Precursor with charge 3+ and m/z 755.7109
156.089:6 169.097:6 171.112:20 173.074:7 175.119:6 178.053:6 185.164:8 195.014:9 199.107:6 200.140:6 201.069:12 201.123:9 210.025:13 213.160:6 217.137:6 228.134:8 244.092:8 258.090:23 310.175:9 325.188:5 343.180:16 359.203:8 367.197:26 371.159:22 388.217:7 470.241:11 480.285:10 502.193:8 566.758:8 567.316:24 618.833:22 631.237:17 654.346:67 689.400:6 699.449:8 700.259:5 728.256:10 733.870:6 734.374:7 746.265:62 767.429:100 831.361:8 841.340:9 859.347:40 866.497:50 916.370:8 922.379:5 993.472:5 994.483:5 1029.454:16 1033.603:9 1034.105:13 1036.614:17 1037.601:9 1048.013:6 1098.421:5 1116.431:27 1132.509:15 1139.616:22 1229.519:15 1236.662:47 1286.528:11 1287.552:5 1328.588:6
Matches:
- AVPTGDMEDLPCGLVLSSIGYK	99%
Elemental formula: C99H161N23O33S2 | Calculated monoisotopic mass: 2264.1069 Da | Precursor error: +1.8 ppm | Matched intensity: 61% | Bonds covered: 13 of 21 | From protein: NADPH:adrenodoxin oxidoreductase, mitochondrial (FDXR, P22570) | Residues: 342-363 | Protein's organism: Homo sapiens | Neutral mass: 2264.111 Da
Fragment assignments:
310.175: y2 +YK
367.197: y3 +G
480.285: y4 +I
567.316: y5 +S
654.346: y6 +S
767.429: y7 +L
866.497: y8 +V
1036.614: y10 +GL
1139.616: y11 +C
1236.662: y12 +P
618.833: y12 2+
1048.013: y20 2+
171.112: b2 +AV
916.370: b9
1029.454: b10 +L
1229.519: b12 +PC
1286.528: b13 +G
173.074: PC-CO internal
185.164: LV-CO internal
199.107: PT internal
201.069: PC internal
201.123: LS internal
213.160: LV internal
258.090: PCG internal
371.159: PTGD internal
470.241: PCGLV internal
502.193: PTGDM internal
631.237: PTGDME internal

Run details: Organisms in this study: Homo sapiens and Mus musculus. Proteins were digested with trypsin. The instrument was Q Exactive.